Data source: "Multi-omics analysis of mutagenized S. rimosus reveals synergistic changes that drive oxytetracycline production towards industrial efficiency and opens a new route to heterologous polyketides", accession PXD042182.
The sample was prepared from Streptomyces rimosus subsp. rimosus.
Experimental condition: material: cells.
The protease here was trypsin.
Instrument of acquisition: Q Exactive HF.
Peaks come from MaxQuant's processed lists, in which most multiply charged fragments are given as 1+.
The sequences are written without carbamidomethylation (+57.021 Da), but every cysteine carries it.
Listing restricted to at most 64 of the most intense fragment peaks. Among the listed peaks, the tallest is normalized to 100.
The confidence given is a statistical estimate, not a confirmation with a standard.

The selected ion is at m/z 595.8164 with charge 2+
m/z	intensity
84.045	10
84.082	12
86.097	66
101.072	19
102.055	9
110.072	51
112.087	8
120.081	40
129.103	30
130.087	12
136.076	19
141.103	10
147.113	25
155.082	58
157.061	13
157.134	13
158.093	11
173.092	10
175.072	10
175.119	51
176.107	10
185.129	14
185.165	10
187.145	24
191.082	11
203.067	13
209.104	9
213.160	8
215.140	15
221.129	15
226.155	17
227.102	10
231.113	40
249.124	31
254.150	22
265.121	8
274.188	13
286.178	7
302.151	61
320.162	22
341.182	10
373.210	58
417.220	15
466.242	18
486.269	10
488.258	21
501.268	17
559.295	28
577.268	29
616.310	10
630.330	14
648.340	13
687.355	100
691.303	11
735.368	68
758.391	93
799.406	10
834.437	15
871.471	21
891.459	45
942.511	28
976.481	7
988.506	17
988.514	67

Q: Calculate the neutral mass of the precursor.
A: Taking the proton mass 1.00728 off the m/z and then multiplying by 2 gives 1189.618 Da.

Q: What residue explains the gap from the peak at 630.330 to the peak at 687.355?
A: A gap of 57.025 fits glycine (G), residue mass 57.021.

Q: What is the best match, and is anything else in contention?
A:
1) FTALAGAAAGAGGR: 0.99

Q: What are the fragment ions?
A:
86.097,immonium L/I
112.087,immonium R-NH3
120.081,immonium F
155.082,internal-TA-H2O
157.134,internal-AL-CO
158.093,y1-NH3
173.092,internal-TA
175.119,y1
185.129,internal-AL
221.129,a2
231.113,b2-H2O
249.124,b2
286.178,internal-TAL
302.151,b3-H2O
320.162,b3
417.220,y5
486.269,b5-H2O
488.258,y6
559.295,y7
630.330,y8
687.355,y9
758.391,y10
871.471,y11
942.511,y12

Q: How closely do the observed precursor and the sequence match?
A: Since the calculated m/z is 595.8175, the error works out to -1.8 ppm.

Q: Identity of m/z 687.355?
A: mz=687.355; ion=y9; description=the last 9 residues (GAAAGAGGR), charge 1+

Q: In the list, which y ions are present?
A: y1, y5, y6, y7, y8, y9, y10, y11 and y12.

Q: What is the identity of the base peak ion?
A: What appears at m/z 687.355 is y9, namely the last 9 residues (GAAAGAGGR), charge 1+.